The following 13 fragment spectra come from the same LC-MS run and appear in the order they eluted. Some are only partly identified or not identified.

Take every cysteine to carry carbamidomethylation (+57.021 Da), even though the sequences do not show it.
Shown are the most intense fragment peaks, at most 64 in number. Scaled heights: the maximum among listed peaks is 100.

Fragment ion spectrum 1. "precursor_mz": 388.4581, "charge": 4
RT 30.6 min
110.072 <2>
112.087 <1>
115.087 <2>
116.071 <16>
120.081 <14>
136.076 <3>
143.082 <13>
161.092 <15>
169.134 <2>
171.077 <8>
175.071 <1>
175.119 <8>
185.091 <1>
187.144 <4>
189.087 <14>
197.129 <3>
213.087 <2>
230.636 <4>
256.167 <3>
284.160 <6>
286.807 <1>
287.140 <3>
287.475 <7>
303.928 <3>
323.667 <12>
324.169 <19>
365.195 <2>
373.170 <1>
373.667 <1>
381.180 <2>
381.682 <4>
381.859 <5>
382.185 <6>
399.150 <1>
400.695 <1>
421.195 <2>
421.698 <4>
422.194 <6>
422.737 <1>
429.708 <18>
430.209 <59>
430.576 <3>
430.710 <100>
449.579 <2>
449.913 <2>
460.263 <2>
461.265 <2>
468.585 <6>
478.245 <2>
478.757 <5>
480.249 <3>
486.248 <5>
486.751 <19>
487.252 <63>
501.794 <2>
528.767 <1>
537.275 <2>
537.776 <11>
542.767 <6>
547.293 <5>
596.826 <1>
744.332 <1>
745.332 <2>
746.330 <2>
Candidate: FGGPVHHQAQR(me)FR
Conf.: medium
Close rivals: none
Annotation: H immonium = 110.072; R-NH3 immonium = 112.087; F immonium = 120.081; y1 = 175.119; b8+++ = 287.475; y8+++ = 365.195; b8-H2O++ = 421.698; b8-NH3++ = 422.194; y10+++ = 430.576; b8++ = 430.710; y11+++ = 449.579; y11+++ iso1 = 449.913; y12+++ = 468.585; y7++ = 478.757; y8++ = 547.293; y9++ = 596.826

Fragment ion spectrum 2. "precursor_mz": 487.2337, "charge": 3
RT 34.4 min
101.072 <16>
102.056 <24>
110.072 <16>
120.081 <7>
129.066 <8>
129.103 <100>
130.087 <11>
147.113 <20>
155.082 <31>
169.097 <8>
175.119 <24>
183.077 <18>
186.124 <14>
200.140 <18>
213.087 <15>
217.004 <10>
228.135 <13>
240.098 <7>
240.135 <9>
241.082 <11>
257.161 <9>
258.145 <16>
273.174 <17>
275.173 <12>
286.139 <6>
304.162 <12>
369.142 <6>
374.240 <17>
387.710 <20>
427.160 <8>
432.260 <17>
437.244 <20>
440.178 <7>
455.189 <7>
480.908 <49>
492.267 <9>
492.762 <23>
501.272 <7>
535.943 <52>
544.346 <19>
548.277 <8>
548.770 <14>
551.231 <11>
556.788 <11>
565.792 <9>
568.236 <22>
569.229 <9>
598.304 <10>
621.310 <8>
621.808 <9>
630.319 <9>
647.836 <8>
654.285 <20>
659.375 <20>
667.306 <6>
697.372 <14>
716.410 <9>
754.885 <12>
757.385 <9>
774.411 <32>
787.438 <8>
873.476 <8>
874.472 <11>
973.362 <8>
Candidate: NLHSSDM(ox)N(deam)GLVQK
Conf.: high
Close rivals: none
Mods: oxidation on M7 and deamidation on N8
Annotation: Q immonium = 101.072; H immonium = 110.072; y1-H2O = 129.103; y1-NH3 = 130.087; y1 = 147.113; a2 = 200.140; b2 = 228.135; y2-H2O = 257.161; y2-NH3 = 258.145; y2 = 275.173; y3 = 374.240; y5 = 544.346; b6 = 654.285; y6 = 659.375; b9 = 973.362

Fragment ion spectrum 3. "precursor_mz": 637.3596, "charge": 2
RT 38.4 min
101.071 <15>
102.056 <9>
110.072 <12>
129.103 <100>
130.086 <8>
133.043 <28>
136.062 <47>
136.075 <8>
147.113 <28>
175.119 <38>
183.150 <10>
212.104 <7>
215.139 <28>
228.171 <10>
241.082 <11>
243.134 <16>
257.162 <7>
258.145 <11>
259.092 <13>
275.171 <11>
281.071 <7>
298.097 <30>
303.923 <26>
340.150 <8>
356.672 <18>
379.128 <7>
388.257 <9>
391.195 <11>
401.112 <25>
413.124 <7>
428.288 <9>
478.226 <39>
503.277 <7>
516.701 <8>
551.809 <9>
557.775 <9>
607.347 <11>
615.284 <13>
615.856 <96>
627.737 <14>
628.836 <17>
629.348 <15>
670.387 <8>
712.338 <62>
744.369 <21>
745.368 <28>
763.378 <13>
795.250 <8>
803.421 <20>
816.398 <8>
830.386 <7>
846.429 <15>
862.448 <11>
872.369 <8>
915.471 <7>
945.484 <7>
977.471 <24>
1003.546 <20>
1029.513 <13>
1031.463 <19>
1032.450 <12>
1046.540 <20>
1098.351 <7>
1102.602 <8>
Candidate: KVTVGK(carb)DDIQK
Conf.: low
Close rivals: none
Annotation: Q immonium = 101.071; y1-H2O = 129.103; y1-NH3 = 130.086; y1 = 147.113; b2 = 228.171; y2-H2O = 257.162; y2-NH3 = 258.145; y2 = 275.171; y3 = 388.257; b4 = 428.288; y4 = 503.277; prec-NH3++ = 628.836; y7 = 846.429; y8 = 945.484; y9-NH3 = 1029.513; y9 = 1046.540

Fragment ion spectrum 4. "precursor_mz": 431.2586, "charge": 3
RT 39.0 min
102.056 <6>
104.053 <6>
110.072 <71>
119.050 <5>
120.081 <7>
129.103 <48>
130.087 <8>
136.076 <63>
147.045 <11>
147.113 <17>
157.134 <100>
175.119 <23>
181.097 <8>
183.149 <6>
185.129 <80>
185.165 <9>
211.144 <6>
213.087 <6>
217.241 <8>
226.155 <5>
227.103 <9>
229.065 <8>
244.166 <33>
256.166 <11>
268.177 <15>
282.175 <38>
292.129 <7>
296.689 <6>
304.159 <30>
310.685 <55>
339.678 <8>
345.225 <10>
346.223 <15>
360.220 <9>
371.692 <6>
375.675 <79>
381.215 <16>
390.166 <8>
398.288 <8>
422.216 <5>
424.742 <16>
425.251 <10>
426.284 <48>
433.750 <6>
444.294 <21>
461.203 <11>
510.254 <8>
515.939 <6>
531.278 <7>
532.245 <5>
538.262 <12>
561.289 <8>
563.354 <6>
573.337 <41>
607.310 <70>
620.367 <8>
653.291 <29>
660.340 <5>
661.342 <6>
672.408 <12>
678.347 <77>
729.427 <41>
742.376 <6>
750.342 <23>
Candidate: RVVAHGVEVAVR
Conf.: high
Close rivals: none
Mods: none | Cleavage: one end was not made by the enzyme
Annotation: E immonium = 102.056; H immonium = 110.072; y1 = 175.119; b5++ = 282.175; b6++ = 310.685; y3 = 345.225; b7++ = 360.220; a4 = 398.288; b8++ = 424.742; prec-H2O+++ = 425.251; b4 = 426.284; y8++ = 433.750; y4 = 444.294; y5 = 573.337; b6 = 620.367; y6 = 672.408; y7 = 729.427

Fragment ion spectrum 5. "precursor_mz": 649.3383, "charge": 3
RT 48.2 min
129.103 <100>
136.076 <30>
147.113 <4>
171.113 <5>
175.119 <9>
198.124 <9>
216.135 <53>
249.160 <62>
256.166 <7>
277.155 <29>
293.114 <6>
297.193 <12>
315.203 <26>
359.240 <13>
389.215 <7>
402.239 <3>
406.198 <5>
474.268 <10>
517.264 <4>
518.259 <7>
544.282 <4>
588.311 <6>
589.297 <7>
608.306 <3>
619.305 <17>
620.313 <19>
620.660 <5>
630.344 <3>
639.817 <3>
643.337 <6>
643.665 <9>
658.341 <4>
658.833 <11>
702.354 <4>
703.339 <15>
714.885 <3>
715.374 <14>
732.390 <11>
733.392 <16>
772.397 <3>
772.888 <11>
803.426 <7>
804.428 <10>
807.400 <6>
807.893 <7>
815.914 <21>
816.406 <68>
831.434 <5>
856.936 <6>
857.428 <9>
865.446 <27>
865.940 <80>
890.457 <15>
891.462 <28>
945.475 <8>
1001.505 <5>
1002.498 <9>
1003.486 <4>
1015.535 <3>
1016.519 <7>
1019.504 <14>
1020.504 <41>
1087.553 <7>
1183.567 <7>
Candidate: SKVSDLTQAANKN(deam)NDALR
Conf.: low
Close rivals: SKVSDLTQAANKNN(deam)DALR - very low
Positional isomers that this scan does not fully resolve.
Annotation for the leading candidate: y1 = 175.119; b2-H2O = 198.124; b2 = 216.135; b3-H2O = 297.193; b3 = 315.203; y3 = 359.240; b4 = 402.239; y4 = 474.268; b5 = 517.264; y10++ = 544.282; y5 = 588.311; y11++ = 608.306; b6 = 630.344; prec-H2O+++ = 643.337; prec-NH3+++ = 643.665; y12++ = 658.833; y6 = 703.339; y13++ = 715.374; y14++ = 772.888; y15-H2O++ = 807.400; y15-NH3++ = 807.893; y15++ = 816.406; y7 = 831.434; y16-H2O++ = 856.936; y16-NH3++ = 857.428; y16++ = 865.940; y8 = 945.475; y9 = 1016.519; y10 = 1087.553

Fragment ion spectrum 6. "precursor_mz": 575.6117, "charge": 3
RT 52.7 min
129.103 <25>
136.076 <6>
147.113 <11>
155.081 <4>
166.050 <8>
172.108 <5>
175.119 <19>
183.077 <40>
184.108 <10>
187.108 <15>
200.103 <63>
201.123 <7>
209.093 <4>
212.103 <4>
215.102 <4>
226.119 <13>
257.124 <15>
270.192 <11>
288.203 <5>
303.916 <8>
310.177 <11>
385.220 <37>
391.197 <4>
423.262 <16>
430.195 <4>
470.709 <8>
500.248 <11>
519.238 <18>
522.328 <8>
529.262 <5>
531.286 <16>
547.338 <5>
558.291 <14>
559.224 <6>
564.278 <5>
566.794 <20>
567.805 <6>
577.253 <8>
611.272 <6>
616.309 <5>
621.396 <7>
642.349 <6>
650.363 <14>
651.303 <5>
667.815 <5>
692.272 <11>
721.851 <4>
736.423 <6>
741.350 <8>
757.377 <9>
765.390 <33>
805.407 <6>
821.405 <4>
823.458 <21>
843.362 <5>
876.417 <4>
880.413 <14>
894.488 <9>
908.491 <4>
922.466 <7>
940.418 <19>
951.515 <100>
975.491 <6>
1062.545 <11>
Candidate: DKFLTWNKN(deam)GCANR
Conf.: fairly high
Close rivals: none
Mods: deamidation on N9
Annotation: y1 = 175.119; b2-H2O = 226.119; b3 = 391.197; y5 = 577.253; y10++ = 611.272; y11++ = 667.815; y6 = 692.272; y12++ = 741.350; y13++ = 805.407

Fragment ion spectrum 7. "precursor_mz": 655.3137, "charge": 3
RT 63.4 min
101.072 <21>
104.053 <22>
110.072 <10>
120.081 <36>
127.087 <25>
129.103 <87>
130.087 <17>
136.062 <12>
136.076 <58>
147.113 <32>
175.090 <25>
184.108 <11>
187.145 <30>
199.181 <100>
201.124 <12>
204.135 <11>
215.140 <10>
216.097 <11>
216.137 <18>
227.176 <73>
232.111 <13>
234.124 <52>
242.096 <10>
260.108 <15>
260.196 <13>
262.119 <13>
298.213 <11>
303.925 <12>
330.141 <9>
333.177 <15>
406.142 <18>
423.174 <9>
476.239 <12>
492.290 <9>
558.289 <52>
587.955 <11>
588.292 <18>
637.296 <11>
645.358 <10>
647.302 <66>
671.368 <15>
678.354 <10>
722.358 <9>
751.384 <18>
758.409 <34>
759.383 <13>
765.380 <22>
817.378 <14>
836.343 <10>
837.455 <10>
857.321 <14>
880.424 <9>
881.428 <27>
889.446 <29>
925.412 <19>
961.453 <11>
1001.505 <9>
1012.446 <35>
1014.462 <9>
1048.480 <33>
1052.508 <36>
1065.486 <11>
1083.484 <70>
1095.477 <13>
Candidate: AMKDEEKMELQEMQ(-nh3)LK
Conf.: very low
Close rivals: AMKDEEKMELQ(-nh3)EMQLK - very low
Positional isomers that this scan does not fully resolve.
Annotation for the leading candidate: Q immonium = 101.072; M immonium = 104.053; y1-H2O = 129.103; y1-NH3 = 130.087; y1 = 147.113; a2 = 175.090; y2 = 260.196; y14+++ = 587.955; y14+++ iso1 = 588.292; y6 = 759.383; y13++ = 817.378; y14++ = 881.428; y8 = 1001.505

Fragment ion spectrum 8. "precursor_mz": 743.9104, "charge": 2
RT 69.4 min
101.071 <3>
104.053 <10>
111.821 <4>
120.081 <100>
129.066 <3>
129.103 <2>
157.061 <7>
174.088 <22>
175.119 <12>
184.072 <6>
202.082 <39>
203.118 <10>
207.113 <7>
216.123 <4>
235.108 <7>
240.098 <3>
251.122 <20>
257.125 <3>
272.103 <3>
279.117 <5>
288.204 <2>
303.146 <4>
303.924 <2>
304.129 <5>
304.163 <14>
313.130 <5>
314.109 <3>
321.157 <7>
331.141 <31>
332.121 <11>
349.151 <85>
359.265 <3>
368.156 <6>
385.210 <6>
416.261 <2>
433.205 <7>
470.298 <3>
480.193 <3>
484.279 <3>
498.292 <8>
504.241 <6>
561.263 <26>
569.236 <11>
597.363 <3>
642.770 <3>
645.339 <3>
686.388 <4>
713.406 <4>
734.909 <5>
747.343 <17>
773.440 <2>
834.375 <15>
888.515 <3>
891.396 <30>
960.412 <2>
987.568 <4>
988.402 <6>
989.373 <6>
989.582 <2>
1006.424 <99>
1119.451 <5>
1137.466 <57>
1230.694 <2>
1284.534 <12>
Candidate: unassigned

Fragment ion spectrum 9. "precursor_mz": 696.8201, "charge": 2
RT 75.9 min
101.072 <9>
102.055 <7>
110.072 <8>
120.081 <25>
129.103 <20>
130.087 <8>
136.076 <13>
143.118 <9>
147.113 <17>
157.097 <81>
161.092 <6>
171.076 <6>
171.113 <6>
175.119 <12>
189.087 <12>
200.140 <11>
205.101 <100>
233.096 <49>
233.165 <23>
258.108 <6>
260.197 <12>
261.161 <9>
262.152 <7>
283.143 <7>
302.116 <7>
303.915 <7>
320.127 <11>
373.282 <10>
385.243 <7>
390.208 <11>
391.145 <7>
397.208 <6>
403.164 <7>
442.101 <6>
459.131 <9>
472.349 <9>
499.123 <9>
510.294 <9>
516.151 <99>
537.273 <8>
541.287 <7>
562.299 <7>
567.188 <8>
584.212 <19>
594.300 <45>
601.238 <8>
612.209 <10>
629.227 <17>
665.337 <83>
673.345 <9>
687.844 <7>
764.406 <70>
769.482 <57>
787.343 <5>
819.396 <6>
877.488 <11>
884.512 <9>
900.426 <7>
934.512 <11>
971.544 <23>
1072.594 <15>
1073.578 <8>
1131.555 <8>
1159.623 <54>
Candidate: CSN(-nh3)NGLVAGFQSR
Conf.: very low
Close rivals: CSNN(-nh3)GLVAGFQSR - very low
Positional isomers that this scan does not fully resolve.
Annotation for the leading candidate: Q immonium = 101.072; F immonium = 120.081; y1 = 175.119; y2 = 262.152; y3 = 390.208; b4-NH3 = 442.101; b4 = 459.131; b5-NH3 = 499.123; b5 = 516.151; y4 = 537.273; y5 = 594.300; a6 = 601.238; b6-NH3 = 612.209; b6 = 629.227; y6 = 665.337; y7 = 764.406; y8 = 877.488; y9 = 934.512

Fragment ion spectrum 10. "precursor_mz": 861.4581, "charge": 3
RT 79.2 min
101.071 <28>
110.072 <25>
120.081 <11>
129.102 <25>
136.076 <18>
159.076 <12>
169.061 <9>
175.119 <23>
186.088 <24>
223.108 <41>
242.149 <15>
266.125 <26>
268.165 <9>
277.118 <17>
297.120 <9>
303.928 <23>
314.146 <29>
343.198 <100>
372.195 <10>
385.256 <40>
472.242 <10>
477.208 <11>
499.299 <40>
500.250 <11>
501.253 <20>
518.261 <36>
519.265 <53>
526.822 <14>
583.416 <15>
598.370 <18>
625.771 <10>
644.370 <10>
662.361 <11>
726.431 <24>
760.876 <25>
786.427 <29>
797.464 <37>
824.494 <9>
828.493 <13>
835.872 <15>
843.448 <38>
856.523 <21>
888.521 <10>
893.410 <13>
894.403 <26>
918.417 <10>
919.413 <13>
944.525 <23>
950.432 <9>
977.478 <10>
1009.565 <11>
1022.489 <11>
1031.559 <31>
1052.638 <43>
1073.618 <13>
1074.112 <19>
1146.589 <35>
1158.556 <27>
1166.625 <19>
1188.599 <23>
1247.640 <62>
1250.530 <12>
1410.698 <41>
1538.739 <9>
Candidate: SYN(deam)AQNQQRPLTQPVSGEPLLLK
Conf.: low
Close rivals: SYNAQ(deam)NQQRPLTQPVSGEPLLLK - very low; SYNAQN(deam)QQRPLTQPVSGEPLLLK - very low
Positional isomers that this scan does not fully resolve.
Annotation for the leading candidate: Q immonium = 101.071; y1-H2O = 129.102; Y immonium = 136.076; a2 = 223.108; y10++ = 526.822; y5 = 583.416; y15++ = 824.494; y8 = 856.523; y16++ = 888.521; y18++ = 1009.565; y10 = 1052.638; y19++ = 1073.618; y19++ iso1 = 1074.112; y21++ = 1166.625

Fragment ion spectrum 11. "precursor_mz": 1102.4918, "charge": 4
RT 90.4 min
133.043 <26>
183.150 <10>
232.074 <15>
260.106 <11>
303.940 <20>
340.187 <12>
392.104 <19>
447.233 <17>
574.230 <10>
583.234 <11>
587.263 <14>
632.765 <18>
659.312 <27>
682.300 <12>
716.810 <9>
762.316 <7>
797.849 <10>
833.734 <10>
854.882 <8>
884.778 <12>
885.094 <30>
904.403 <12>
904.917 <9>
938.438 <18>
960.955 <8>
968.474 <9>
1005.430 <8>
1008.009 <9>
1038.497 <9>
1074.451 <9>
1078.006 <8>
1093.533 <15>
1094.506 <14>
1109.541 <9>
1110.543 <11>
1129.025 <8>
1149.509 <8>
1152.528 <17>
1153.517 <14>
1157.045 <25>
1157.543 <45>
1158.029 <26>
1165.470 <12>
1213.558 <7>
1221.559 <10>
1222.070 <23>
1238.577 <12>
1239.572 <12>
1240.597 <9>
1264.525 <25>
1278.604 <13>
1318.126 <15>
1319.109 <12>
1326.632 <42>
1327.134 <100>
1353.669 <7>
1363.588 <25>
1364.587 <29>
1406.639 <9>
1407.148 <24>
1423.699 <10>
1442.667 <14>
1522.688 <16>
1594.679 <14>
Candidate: AYHPQCFTCVVCACPLEGTSFIVDQAN(deam)QPHCVPDYHK
Conf.: low
Close rivals: AYHPQCFTCVVCACPLEGTSFIVDQANQ(deam)PHCVPDYHK - very low; AYHPQCFTCVVCACPLEGTSFIVDQ(deam)ANQPHCVPDYHK - very low; AYHPQCFTCVVCACPLEGTSFIVDQANQPHCVPDYHK picked at isotope +1 - very low
Annotation for the leading candidate: C(cam) immonium = 133.043; internal CA = 232.074; internal CV = 260.106; internal PLE = 340.187; y3 = 447.233; b9-H2O++ = 574.230; b9++ = 583.234; b10++ = 632.765; y5 = 659.312; b11++ = 682.300; b12++ = 762.316; b13++ = 797.849; y23+++ = 885.094; y15++ = 904.917; y24+++ = 938.438; b8 = 1005.430; y19++ = 1129.025; y9 = 1152.528; y20++ = 1157.543; b9 = 1165.470; y21-NH3++ = 1213.558; y21++ = 1222.070; b10 = 1264.525; y22++ = 1278.604; y23-H2O++ = 1318.126; y23++ = 1327.134; b11 = 1363.588; b11 iso1 = 1364.587; y24++ = 1407.148; y25++ = 1442.667; y26++ = 1522.688; b13 = 1594.679

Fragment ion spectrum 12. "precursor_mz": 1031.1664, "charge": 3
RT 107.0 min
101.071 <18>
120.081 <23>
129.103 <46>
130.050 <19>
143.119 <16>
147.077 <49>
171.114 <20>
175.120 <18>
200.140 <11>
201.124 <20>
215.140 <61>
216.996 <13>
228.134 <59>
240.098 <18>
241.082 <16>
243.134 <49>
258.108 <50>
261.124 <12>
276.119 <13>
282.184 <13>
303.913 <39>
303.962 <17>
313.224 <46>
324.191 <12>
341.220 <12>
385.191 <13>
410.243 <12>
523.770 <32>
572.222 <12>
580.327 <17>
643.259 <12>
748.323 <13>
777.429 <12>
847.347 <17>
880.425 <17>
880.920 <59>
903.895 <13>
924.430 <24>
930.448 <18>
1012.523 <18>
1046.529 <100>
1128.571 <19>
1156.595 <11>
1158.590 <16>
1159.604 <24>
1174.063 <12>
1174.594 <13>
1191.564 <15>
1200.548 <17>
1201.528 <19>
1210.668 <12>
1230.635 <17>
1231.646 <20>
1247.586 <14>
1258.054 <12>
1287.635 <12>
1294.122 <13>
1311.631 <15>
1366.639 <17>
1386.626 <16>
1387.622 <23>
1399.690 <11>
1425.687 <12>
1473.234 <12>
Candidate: EIVQQLIDEYHAATRPDYISWGTQEQ picked at isotope +1
Conf.: very low
Close rivals: EIVQQ(deam)LIDEYHAATRPDYISWGTQEQ - very low
Annotation for the leading candidate: Q immonium = 101.071; y1-NH3 = 130.050; y1 = 147.077; a2 = 215.140; b2 = 243.134; y2-H2O = 258.108; y2 = 276.119; b3-H2O = 324.191; internal IVQ = 341.220; y6 = 748.323; y16++ = 930.448; b19++ = 1128.571; y23-NH3++ = 1366.639; b24-NH3++ = 1399.690

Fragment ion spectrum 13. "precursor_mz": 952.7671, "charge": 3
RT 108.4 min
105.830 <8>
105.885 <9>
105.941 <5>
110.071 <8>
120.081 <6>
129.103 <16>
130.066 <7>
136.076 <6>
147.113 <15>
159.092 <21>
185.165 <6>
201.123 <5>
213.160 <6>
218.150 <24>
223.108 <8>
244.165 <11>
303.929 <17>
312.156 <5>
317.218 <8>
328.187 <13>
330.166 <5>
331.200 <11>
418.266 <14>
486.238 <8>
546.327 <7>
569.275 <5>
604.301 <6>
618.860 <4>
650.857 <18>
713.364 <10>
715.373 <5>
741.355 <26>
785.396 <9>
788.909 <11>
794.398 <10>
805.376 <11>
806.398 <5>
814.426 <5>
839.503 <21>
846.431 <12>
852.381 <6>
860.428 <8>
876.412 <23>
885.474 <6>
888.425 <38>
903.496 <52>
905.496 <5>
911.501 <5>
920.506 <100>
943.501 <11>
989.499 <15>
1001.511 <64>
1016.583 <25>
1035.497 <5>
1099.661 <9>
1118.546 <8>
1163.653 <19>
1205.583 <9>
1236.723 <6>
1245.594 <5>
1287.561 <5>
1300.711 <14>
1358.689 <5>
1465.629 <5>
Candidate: SYDDLKAELGNSGDWSQ(deam)IADEVMSPK
Conf.: fairly high
Close rivals: none
Mods: deamidation on Q17
Annotation: y1-H2O = 129.103; Y immonium = 136.076; y1 = 147.113; W immonium = 159.092; a2 = 223.108; y2 = 244.165; y3 = 331.200; y9-H2O++ = 486.238; y7 = 805.376; y8 = 876.412; y9 = 989.499; b9 = 1035.497; y10 = 1118.546; y11 = 1205.583; b14 = 1465.629

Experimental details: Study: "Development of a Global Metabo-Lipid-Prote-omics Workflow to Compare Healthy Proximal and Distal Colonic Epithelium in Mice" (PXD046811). Organism(s): Mus musculus. MTBE/MeOH/NH4Cl extraction; protein pellet lysed in urea, reduced, alkylated, trypsin digested, C18 desalted; nanoLC Q Exactive HF-X, DDA, positive mode. Experimental condition: genotype: wild type; health: healthy. The proteins were cleaved with trypsin. Fragmentation: HCD; instrument: Q Exactive HF-X.